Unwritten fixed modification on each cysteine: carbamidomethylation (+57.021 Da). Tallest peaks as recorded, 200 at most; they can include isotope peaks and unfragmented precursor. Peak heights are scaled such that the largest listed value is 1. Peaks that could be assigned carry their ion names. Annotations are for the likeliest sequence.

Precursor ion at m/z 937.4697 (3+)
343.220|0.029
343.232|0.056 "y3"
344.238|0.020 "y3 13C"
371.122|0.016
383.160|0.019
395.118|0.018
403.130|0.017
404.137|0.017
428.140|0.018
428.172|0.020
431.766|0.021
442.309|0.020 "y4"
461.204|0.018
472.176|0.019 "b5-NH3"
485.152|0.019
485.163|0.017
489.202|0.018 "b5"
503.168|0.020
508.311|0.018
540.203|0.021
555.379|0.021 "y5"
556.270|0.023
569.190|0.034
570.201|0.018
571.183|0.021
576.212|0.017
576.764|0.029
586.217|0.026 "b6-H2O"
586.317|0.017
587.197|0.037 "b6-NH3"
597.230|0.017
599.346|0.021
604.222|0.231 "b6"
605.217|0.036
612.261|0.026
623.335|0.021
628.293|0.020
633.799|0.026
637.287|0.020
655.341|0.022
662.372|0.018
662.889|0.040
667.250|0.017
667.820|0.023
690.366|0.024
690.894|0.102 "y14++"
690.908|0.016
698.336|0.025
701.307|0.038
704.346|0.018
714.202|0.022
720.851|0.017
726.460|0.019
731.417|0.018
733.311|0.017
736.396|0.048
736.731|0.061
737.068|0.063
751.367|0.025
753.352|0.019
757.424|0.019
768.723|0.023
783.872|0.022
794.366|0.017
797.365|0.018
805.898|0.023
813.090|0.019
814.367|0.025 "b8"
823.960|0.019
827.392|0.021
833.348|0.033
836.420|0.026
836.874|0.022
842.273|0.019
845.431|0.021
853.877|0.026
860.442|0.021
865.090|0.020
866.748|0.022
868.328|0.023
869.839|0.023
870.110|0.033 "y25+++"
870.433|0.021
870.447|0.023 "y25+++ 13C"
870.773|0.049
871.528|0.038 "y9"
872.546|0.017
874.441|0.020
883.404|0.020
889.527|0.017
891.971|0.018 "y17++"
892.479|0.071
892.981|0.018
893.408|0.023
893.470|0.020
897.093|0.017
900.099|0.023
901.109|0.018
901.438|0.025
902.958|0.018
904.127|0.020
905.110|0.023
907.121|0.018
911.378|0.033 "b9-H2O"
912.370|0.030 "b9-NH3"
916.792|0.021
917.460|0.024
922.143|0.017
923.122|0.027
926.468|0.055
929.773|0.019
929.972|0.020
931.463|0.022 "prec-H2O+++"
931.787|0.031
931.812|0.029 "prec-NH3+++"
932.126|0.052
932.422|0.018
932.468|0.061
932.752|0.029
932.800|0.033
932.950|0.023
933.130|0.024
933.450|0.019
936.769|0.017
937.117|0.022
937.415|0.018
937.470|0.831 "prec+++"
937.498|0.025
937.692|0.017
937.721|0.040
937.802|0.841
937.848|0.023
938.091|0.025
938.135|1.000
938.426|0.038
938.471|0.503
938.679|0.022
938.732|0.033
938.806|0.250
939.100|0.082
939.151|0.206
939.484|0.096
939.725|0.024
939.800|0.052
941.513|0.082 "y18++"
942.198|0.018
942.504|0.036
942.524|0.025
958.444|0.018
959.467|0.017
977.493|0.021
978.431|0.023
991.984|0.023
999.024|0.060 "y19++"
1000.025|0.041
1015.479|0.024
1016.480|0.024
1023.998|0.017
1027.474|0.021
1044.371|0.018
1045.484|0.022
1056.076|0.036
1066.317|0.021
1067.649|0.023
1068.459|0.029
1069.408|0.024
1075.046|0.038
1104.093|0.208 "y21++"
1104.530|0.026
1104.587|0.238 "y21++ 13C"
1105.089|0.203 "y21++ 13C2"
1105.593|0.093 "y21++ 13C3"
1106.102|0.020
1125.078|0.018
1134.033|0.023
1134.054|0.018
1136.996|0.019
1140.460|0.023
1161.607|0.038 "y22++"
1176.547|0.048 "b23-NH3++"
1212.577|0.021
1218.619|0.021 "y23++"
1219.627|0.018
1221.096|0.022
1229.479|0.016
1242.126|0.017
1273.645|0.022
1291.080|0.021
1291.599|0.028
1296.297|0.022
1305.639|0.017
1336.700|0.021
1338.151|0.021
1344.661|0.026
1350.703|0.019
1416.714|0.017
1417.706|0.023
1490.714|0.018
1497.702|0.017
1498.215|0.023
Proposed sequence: TTGDNDPLDVCEIGTTLHATGSIVPVK - medium, 65%; or TTGDNDPIDVCEIGTTLHATGSVIPVK - very low, 20%
Another sequence also explains some of the peaks.
Neutral mass: 2809.387 Da

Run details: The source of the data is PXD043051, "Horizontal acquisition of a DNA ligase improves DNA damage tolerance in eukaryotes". The sample comes from Adineta vaga. Experimental condition: material: whole animal soluble protein extract. Peptides were generated by digestion with trypsin. Mass spectrometer: timsTOF Pro.